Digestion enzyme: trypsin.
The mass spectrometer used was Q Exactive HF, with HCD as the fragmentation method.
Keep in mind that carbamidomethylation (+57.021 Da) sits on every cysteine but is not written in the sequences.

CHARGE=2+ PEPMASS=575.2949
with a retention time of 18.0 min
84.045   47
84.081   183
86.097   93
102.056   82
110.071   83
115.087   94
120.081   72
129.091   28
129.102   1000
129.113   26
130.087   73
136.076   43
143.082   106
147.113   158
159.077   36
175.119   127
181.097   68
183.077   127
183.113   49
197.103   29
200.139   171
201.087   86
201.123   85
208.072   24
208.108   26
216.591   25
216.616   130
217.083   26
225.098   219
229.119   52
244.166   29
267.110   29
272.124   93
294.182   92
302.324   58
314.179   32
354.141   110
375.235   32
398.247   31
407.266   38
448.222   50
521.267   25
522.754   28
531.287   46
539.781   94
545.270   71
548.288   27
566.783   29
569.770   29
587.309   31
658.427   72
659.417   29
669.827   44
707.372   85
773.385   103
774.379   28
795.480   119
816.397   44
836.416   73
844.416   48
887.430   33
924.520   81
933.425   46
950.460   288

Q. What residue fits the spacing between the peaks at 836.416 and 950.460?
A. Observed difference: 114.044. Matching residue: asparagine (N). Residue mass: 114.043.

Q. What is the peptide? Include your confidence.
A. AKNEGNELFK
Match probability: 0.90

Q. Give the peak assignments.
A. imm E-H2O at 84.045; imm K-NH3 at 84.081; imm L/I at 86.097; imm E at 102.056; imm F at 120.081; y1-H2O at 129.102; y1-NH3 at 130.087; y1 at 147.113; b2-NH3 at 183.113; b2 at 200.139; y2 at 294.182; b3 at 314.179; y3 at 407.266; y9(2+) at 539.781; p-NH3(2+) at 566.783; y6 at 707.372; y7 at 836.416; y8-NH3 at 933.425; y8 at 950.460
Looks chimeric with: AAELSLNHATGHASSTR, charge 3, m/z 574.96; its peaks: b2 at 143.082; y1 at 175.119; b3 at 272.124; y5 at 521.267; y8 at 816.397; y9 at 887.430